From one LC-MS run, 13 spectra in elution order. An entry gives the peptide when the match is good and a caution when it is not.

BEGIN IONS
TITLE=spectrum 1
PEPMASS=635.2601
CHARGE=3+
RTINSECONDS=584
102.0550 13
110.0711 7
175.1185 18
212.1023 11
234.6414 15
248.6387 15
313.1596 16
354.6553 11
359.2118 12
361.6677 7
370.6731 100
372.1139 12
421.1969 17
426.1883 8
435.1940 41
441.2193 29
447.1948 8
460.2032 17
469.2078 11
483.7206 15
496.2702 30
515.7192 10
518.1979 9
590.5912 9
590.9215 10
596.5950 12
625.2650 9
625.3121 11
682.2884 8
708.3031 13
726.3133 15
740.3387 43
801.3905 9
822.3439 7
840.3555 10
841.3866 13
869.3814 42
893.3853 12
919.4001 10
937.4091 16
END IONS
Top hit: (tmt)-EHEDEPNTS(ph)DHER, 95%
Calculated mass: 1902.7584 Da; Taxon: Danio rerio; Precursor neutral mass: 1902.758 Da
Peak labels: 175.1185 y1 +R; 441.2193 y3 +HE; 518.1979 y8++; 359.2118 b1 +(tmt)-E; 496.2702 b2 +H; 248.6387 b2++; 625.3121 b3 +E; 313.1596 b3++; 740.3387 b4 +D; 370.6731 b4++; 869.3814 b5 +E; 435.1940 b5++; 483.7206 b6++ +P; 625.2650 y5-H3PO4; 726.3133 y6-H3PO4; 840.3555 y7-H3PO4; 937.4091 y8-H3PO4; 469.2078 y8-H3PO4++; 361.6677 b4-H2O++; 426.1883 b5-H2O++; 841.3866 a5; 212.1023 PN internal; 102.0550 immonium E; 110.0711 immonium H

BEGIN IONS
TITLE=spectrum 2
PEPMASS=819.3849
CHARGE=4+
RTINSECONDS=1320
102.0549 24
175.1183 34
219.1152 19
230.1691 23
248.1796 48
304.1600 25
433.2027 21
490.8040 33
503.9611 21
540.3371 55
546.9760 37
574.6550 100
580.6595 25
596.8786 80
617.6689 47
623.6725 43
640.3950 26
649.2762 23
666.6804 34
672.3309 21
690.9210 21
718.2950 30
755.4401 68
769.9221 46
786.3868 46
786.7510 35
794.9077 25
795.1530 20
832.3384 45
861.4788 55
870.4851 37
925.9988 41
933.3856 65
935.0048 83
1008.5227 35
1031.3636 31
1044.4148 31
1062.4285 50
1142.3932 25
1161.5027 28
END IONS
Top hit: (tmt)-K(tmt)QQHVISTEETEM(ox)VETNS(ph)TDEER, 95%
Calculated mass: 3273.5114 Da; Taxon: Danio rerio; Precursor neutral mass: 3273.510 Da
Peak labels: 175.1183 y1 +R; 304.1600 y2 +E; 433.2027 y3 +E; 649.2762 y5 +TD; 1031.3636 y8 +TNS(ph); 490.8040 b4++; 540.3371 b5++ +V; 596.8786 b6++ +I; 640.3950 b7++ +S; 690.9210 b8++ +T; 755.4401 b9++ +E; 503.9611 b9+++; 546.9760 b10+++ +E; 870.4851 b11++ +T; 580.6595 b11+++; 935.0048 b12++ +E; 623.6725 b12+++; 1008.5227 b13++ +M(ox); 718.2950 y6-H3PO4; 832.3384 y7-H3PO4; 933.3856 y8-H3PO4; 1062.4285 y9-H3PO4; 1142.3932 y9-H2O; 1161.5027 y10-H3PO4; 861.4788 b11-H2O++; 925.9988 b12-H2O++; 102.0549 immonium E; 230.1691 tag ion

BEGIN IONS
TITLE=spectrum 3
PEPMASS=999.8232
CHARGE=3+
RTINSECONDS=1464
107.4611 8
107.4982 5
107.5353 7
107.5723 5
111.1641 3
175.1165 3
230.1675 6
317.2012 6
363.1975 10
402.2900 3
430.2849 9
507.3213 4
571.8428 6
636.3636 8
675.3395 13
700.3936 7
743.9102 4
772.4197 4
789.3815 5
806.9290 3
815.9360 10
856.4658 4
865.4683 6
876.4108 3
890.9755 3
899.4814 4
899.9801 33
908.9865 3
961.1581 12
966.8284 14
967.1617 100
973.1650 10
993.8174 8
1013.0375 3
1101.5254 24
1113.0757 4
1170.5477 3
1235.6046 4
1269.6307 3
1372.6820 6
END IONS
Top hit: (tmt)-SIPK(tmt)EEEQSGSVS(ph)PQSNPTNTSR, 98%
Calculated mass: 2996.4494 Da; Taxon: Danio rerio; Precursor neutral mass: 2996.448 Da
Peak labels: 175.1165 y1 +R; 363.1975 y3 +TS; 675.3395 y6 +PTN; 789.3815 y7 +N; 876.4108 y8 +S; 1101.5254 y10 +PQ; 317.2012 b1 +(tmt)-S; 430.2849 b2 +I; 507.3213 b5++ +PK(tmt)E; 571.8428 b6++ +E; 636.3636 b7++ +E; 700.3936 b8++ +Q; 743.9102 b9++ +S; 772.4197 b10++ +G; 815.9360 b11++ +S; 865.4683 b12++ +V; 1170.5477 y11-H3PO4; 1235.6046 y21-H3PO4++; 806.9290 b11-H2O++; 856.4658 b12-H2O++; 899.9801 b13-H3PO4++; 1113.0757 b17-H3PO4++; 402.2900 a2; 967.1617 precursor-H3PO4+++; 993.8174 precursor-H2O+++; 230.1675 tag ion

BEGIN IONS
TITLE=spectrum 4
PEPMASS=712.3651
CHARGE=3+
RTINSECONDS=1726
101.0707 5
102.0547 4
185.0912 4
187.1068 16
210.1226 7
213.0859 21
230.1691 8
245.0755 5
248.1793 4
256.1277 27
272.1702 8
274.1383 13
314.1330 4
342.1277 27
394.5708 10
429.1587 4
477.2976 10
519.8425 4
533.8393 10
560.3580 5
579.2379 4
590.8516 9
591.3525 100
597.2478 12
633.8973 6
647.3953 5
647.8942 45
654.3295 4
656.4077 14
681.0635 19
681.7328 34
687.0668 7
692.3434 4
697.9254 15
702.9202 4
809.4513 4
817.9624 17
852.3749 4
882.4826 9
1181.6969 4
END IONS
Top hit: (tmt)-K(tmt)HTQLDIQPDESS(ph)V, 85%; or (tmt)-K(tmt)HTQLDIQPDES(ph)SV, 15%
Calculated mass: 2134.0713 Da; Taxon: Danio rerio; Precursor neutral mass: 2134.073 Da
Peak labels under the best match: 477.2976 b4++; 533.8393 b5++ +L; 1181.6969 b6 +D; 591.3525 b6++; 647.8942 b7++ +I; 817.9624 b10++ +QPD; 882.4826 b11++ +E; 187.1068 y2-H3PO4; 274.1383 y3-H3PO4; 702.9202 b8-H2O++; 809.4513 b10-NH3++; 185.0912 PD-CO internal; 213.0859 PD internal; 245.0755 DE internal; 342.1277 PDE internal; 429.1587 PDES internal; 101.0707 immonium Q; 102.0547 immonium E; 230.1691 tag ion

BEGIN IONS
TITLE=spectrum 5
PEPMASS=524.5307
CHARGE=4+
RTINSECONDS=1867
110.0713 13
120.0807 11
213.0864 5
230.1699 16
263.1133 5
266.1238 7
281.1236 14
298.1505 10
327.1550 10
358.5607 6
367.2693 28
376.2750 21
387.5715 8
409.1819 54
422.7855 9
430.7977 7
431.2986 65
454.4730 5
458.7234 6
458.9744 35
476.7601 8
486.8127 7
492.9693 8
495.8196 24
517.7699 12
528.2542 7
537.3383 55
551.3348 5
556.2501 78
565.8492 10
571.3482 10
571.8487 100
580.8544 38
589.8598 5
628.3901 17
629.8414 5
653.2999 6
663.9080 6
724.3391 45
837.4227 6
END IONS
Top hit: (ac)-THQFPALST(ph)EQK(tmt)K(tmt), 80%; or (ac)-THQFPALS(ph)TEQK(tmt)K(tmt), 20%
Taxon: Danio rerio; Precursor neutral mass: 2094.094 Da
Peak labels under the best match: 376.2750 y1 +K(tmt); 367.2693 y2++ +K(tmt); 431.2986 y3++ +Q; 495.8196 y4++ +E; 629.8414 y6++ +ST(ph); 281.1236 b2 +(ac)-TH; 409.1819 b3 +Q; 556.2501 b4 +F; 653.2999 b5 +P; 327.1550 b5++; 724.3391 b6 +A; 837.4227 b7 +L; 422.7855 y3-NH3++; 486.8127 y4-H2O++; 537.3383 y5-H3PO4++; 580.8544 y6-H3PO4++; 263.1133 b2-H2O; 528.2542 a4; 266.1238 HQ internal; 110.0713 immonium H; 120.0807 immonium F; 230.1699 tag ion

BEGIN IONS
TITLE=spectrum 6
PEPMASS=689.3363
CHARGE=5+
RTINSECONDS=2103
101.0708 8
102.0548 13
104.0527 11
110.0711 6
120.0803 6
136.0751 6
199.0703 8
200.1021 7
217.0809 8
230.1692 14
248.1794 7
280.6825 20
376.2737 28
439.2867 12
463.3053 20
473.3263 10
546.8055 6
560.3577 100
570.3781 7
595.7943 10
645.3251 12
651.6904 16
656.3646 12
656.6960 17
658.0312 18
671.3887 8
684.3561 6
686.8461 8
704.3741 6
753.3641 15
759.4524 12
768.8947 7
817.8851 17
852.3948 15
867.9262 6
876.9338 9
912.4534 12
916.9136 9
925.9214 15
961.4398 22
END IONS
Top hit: (tmt)-SK(tmt)GS(ph)YEVTDESEAMTESASGVAQPSK(tmt), 70%; or (tmt)-S(ph)K(tmt)GSYEVTDESEAMTESASGVAQPSK(tmt), 20%
Taxon: Danio rerio; Precursor neutral mass: 3441.645 Da
Peak labels under the best match: 376.2737 y1 +K(tmt); 463.3053 y2 +S; 560.3577 y3 +P; 280.6825 y3++; 759.4524 y5 +AQ; 595.7943 b6++; 645.3251 b7++ +V; 753.3641 b9++ +TD; 817.8851 b10++ +E; 925.9214 b12++ +SE; 961.4398 b13++ +A; 671.3887 y4-NH3; 546.8055 b6-H3PO4++; 686.8461 b8-H2O++; 704.3741 b9-H3PO4++; 768.8947 b10-H3PO4++; 852.3948 b11-H2O++; 876.9338 b12-H3PO4++; 916.9136 b12-H2O++; 912.4534 b13-H3PO4++; 199.0703 TD-H2O internal; 200.1021 AQ internal; 217.0809 TD internal; 101.0708 immonium Q; 102.0548 immonium E; 104.0527 immonium M; 136.0751 immonium Y; 230.1692 tag ion

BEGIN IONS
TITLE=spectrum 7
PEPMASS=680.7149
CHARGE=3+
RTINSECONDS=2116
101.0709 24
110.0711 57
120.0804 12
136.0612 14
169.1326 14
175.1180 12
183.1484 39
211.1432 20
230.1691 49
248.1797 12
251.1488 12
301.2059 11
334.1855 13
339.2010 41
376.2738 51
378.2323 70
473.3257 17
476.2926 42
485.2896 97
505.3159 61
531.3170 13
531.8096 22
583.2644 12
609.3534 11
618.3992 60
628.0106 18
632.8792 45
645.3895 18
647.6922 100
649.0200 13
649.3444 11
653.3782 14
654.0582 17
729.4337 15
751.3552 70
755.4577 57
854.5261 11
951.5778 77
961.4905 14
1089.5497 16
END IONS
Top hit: (tmt)-ATT(ph)PAPIQPVHLEK(tmt), 75%; or (tmt)-AT(ph)TPAPIQPVHLEK(tmt), 25%
Taxon: Danio rerio; Precursor neutral mass: 2039.123 Da
Peak labels under the best match: 376.2738 y1 +K(tmt); 505.3159 y2 +E; 618.3992 y3 +L; 755.4577 y4 +H; 378.2323 y4++; 854.5261 y5 +V; 951.5778 y6 +P; 476.2926 y6++; 645.3895 y9++ +PIQ; 729.4337 y11++ +PA; 301.2059 b1 +(tmt)-A; 583.2644 b3 +TT(ph); 751.3552 b5 +PA; 961.4905 b7 +PI; 1089.5497 b8 +Q; 531.3170 y7-H2O++; 531.8096 y7-NH3++; 485.2896 b3-H3PO4; 653.3782 b5-H3PO4; 183.1484 PI-CO internal; 211.1432 PI internal; 251.1488 HL internal; 334.1855 PVH internal; 339.2010 PIQ internal; 101.0709 immonium Q; 110.0711 immonium H; 230.1691 tag ion

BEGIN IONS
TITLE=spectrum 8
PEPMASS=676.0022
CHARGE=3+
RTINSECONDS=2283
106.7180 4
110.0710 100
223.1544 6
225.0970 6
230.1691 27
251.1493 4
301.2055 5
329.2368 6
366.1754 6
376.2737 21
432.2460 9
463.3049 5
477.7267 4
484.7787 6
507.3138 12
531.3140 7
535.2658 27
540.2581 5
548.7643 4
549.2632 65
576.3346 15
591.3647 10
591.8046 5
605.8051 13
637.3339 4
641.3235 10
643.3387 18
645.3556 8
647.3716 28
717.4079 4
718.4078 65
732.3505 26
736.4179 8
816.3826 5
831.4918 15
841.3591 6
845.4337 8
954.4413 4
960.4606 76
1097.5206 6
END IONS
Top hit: (tmt)-VGC(cam)ADLDHIAAS(ph)MK(tmt), 99%
Calculated mass: 2024.9830 Da; Taxon: Danio rerio; Precursor neutral mass: 2024.985 Da
Peak labels: 376.2737 y1 +K(tmt); 507.3138 y2 +M; 816.3826 y5 +AAS(ph); 329.2368 b1 +(tmt)-V; 732.3505 b5; 845.4337 b6 +L; 960.4606 b7 +D; 1097.5206 b8 +H; 549.2632 b8++; 605.8051 b9++ +I; 641.3235 b10++ +A; 576.3346 y3-H3PO4; 647.3716 y4-H3PO4; 718.4078 y5-H3PO4; 831.4918 y6-H3PO4; 484.7787 y7-H3PO4++; 540.2581 b8-H2O++; 643.3387 precursor-H3PO4+++; 223.1544 HI-CO internal; 251.1493 HI internal; 366.1754 LDH internal; 110.0710 immonium H; 230.1691 tag ion

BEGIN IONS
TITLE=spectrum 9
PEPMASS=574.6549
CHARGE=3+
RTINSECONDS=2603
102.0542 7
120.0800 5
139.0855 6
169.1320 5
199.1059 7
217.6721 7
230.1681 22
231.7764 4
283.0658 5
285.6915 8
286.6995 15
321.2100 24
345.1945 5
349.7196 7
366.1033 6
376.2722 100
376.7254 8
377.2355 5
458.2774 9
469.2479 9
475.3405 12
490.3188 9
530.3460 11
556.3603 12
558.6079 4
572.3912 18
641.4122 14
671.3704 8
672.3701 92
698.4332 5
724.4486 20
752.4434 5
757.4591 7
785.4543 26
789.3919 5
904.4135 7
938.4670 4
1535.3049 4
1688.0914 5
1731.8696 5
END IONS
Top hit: (tmt)-DIVDIPTS(ph)PVK(tmt), 99%
Calculated mass: 1720.9418 Da; Taxon: Danio rerio; Precursor neutral mass: 1720.943 Da
Peak labels: 376.2722 y1 +K(tmt); 475.3405 y2 +V; 572.3912 y3 +P; 286.6995 y3++; 469.2479 y6++ +PTS(ph); 345.1945 b1 +(tmt)-D; 458.2774 b2 +I; 672.3701 b4 +VD; 785.4543 b5 +I; 641.4122 y4-H3PO4; 321.2100 y4-H3PO4++; 757.4591 a5; 199.1059 PT internal; 366.1033 PTS(ph) internal; 230.1681 tag ion

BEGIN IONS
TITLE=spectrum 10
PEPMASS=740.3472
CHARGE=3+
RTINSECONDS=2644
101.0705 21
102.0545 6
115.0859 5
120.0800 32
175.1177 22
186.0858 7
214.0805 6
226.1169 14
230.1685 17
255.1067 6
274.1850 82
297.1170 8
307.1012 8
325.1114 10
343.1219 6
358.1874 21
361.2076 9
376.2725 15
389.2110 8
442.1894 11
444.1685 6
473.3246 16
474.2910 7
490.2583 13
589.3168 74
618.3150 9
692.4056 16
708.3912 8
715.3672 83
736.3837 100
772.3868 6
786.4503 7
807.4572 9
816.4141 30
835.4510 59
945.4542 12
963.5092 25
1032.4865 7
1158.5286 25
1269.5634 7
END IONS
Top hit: (tmt)-MLDFVQGS(ph)SETPQTDVR, 90%; or (tmt)-MLDFVQGSS(ph)ETPQTDVR, 5%
Calculated mass: 2218.0180 Da; Taxon: Danio rerio; Precursor neutral mass: 2218.020 Da
Peak labels under the best match: 175.1177 y1 +R; 274.1850 y2 +V; 389.2110 y3 +D; 490.2583 y4 +T; 618.3150 y5 +Q; 715.3672 y6 +P; 358.1874 y6++; 816.4141 y7 +T; 945.4542 y8 +E; 1032.4865 y9 +S; 361.2076 b1 +(tmt)-M; 474.2910 b2 +L; 589.3168 b3 +D; 736.3837 b4 +F; 835.4510 b5 +V; 963.5092 b6 +Q; 1158.5286 y11-H3PO4; 708.3912 a4; 807.4572 a5; 186.0858 QG internal; 226.1169 PQ internal; 442.1894 PQTD internal; 101.0705 immonium Q; 102.0545 immonium E; 120.0800 immonium F; 230.1685 tag ion

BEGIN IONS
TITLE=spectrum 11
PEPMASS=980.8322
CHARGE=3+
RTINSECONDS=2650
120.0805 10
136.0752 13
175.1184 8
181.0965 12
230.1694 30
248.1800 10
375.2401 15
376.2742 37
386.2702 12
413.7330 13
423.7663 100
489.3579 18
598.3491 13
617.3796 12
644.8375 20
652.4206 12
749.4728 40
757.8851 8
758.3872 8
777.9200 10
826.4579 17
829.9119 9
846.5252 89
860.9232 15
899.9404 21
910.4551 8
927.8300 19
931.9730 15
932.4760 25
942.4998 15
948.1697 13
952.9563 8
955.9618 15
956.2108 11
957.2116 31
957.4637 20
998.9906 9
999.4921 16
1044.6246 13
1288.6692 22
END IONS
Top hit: (tmt)-RPDLDLGYEPEGSAS(ph)PTPPYLK(tmt), 98%
Calculated mass: 2939.4724 Da; Taxon: Danio rerio; Precursor neutral mass: 2939.475 Da
Peak labels: 376.2742 y1 +K(tmt); 489.3579 y2 +L; 652.4206 y3 +Y; 749.4728 y4 +P; 375.2401 y4++; 846.5252 y5 +P; 423.7663 y5++; 1044.6246 y7 +PT; 386.2702 b1 +(tmt)-R; 598.3491 b3 +PD; 826.4579 b5 +LD; 413.7330 b5++; 1288.6692 b9; 644.8375 b9++; 757.8851 b11++ +PE; 829.9119 b13++ +GS; 777.9200 y13-H3PO4++; 899.9404 b15-H3PO4++; 998.9906 b17-H3PO4++; 948.1697 precursor-H3PO4+++; 136.0752 immonium Y; 230.1694 tag ion; 758.3872 b11++ isotope; 999.4921 b17-H3PO4++ isotope

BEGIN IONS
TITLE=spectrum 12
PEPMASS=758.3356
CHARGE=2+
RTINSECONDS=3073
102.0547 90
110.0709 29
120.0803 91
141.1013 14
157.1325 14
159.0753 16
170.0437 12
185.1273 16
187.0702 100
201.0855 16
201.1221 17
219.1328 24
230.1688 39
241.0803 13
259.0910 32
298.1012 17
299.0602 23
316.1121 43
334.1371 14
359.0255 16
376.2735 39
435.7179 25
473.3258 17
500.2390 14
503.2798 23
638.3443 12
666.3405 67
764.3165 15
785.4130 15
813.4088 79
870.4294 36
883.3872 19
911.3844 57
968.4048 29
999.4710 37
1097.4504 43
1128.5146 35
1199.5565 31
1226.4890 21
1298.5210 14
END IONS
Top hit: (tmt)-GFS(ph)YFGEEALS, 99%
Calculated mass: 1514.6533 Da; Taxon: Danio rerio; Precursor neutral mass: 1514.657 Da
Peak labels: 219.1328 y2 +LS; 764.3165 b4; 911.3844 b5 +F; 968.4048 b6 +G; 1097.4504 b7 +E; 1226.4890 b8 +E; 201.1221 y2-H2O; 503.2798 b3-H3PO4; 666.3405 b4-H3PO4; 813.4088 b5-H3PO4; 870.4294 b6-H3PO4; 999.4710 b7-H3PO4; 1128.5146 b8-H3PO4; 1199.5565 b9-H3PO4; 883.3872 a5; 157.1325 AL-CO internal; 159.0753 GE-CO internal; 185.1273 AL internal; 187.0702 GE internal; 201.0855 EA internal; 241.0803 EE-H2O internal; 259.0910 EE internal; 298.1012 GEE-H2O internal; 316.1121 GEE internal; 334.1371 FGE internal; 102.0547 immonium E; 120.0803 immonium F; 230.1688 tag ion

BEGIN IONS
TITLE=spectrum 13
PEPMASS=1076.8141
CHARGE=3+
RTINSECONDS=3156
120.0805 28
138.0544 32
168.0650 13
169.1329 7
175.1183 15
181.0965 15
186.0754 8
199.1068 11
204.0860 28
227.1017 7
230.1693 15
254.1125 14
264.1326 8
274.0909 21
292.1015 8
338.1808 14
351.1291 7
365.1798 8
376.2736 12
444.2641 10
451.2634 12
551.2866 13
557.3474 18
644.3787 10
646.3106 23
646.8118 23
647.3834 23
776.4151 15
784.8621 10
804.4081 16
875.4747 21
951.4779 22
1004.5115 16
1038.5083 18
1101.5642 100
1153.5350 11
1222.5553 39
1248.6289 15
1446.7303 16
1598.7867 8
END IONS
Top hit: (tmt)-DVLSC(cam)FSDS(ph)PPST(ph)PTFPEGGNPVLYR, 65%; or (tmt)-DVLSC(cam)FSDS(ph)PPS(ph)TPTFPEGGNPVLYR, 30%
Taxon: Danio rerio; Precursor neutral mass: 3227.420 Da
Peak labels under the best match: 175.1183 y1 +R; 338.1808 y2 +Y; 451.2634 y3 +L; 647.3834 y5 +PV; 875.4747 y8 +GGN; 1004.5115 y9 +E; 1101.5642 y10 +P; 551.2866 y10++; 1248.6289 y11 +F; 1446.7303 y13 +PT; 444.2641 b2 +(tmt)-DV; 557.3474 b3 +L; 644.3787 b4 +S; 804.4081 b5 +C(cam); 951.4779 b6 +F; 1038.5083 b7 +S; 1153.5350 b8 +D; 1222.5553 b9-H3PO4; 776.4151 a5; 181.0965 PT-H2O internal; 199.1068 PT internal; 227.1017 PE internal; 120.0805 immonium F; 230.1693 tag ion

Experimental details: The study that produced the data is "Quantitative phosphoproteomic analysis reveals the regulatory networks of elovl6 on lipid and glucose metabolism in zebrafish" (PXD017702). Sample source (organism): Danio rerio. Liver lysis in 8 M urea, trypsin digestion, TMT labelling and pooling, high-pH reverse-phase fractionation into 6 fractions, IMAC phosphopeptide enrichment; nanoLC (EASY-nLC 1000) Q Exactive Plus DDA, HCD. The sample: material: liver; extract: IMAC phosphopeptide enrichment; tmt mix: wild type and elovl6 knockout livers. Peptides were produced with trypsin as the protease. The instrument was Q Exactive Plus, and the fragmentation method was HCD.